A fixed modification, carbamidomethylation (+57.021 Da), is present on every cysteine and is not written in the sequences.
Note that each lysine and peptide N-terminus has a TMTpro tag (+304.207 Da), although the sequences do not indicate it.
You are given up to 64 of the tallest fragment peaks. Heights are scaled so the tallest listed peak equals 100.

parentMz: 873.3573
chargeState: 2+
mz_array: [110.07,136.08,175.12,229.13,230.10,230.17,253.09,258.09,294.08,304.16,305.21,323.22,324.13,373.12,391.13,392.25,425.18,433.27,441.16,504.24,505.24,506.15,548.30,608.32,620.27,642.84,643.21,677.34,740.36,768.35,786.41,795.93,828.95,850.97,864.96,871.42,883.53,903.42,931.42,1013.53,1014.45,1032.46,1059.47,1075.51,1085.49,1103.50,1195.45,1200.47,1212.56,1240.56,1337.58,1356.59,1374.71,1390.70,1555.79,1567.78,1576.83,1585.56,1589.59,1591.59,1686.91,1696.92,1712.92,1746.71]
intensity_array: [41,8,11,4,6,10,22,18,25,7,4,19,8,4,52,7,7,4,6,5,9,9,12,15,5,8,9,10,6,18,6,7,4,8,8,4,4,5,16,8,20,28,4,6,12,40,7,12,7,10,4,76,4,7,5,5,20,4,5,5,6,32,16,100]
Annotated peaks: 294.08 = y2 | 391.13 = y3 | 506.15 = y4 | 643.21 = y5 | 392.25 = b1 | 608.32 = b3 | 768.35 = b4 | 931.42 = b5 | 1032.46 = b6 | 1103.50 = b7 | 1240.56 = b8 | 373.12 = y3-H2O | 1014.45 = b6-H2O | 1085.49 = b7-H2O | 1337.58 = b9-H2O | 740.36 = a4 | 903.42 = a5 | 1075.51 = a7 | 1212.56 = a8 | 324.13 = internal-AHD | 425.18 = internal-TAHD | 110.07 = imm H | 136.08 = imm Y | 305.21 = cleaved tag
Possible sequences: {"SSECYTAHDPCD": "99%"}
Formula: C64[13C]7H105N17[15N]2O28S2
Calculated monoisotopic mass: 1744.6993 Da
Error: +0.4 ppm
Bond coverage: 9 of 11
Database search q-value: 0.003
Protein's organism: Python bivittatus
Measured neutral mass: 1744.700 Da
Cleavage: one end was not made by the enzyme
Residues whose order the peaks leave open: S2-E3, C11-D12

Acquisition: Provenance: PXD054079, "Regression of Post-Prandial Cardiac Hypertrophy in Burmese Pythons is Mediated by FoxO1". The sample under study is from Python bivittatus. The study asks how post-prandial cardiac hypertrophy in Burmese pythons regresses during fasting after a meal. Python ventricular tissue from several feeding timepoints (2 pythons per timepoint, 2 preparations per ventricle) was profiled by TMT-based proteomics alongside transcriptomics, and FoxO1 function was tested in cultured cardiomyocytes treated with post-fed python plasma. Recorded for this sample: material: heart ventricle tissue; mixed: pooled feeding timepoints (TMT multiplex). Digest: trypsin. Data were collected on Q Exactive HF-X. Multiply charged fragments may be listed at their singly charged m/z, since the data were charge-deconvoluted.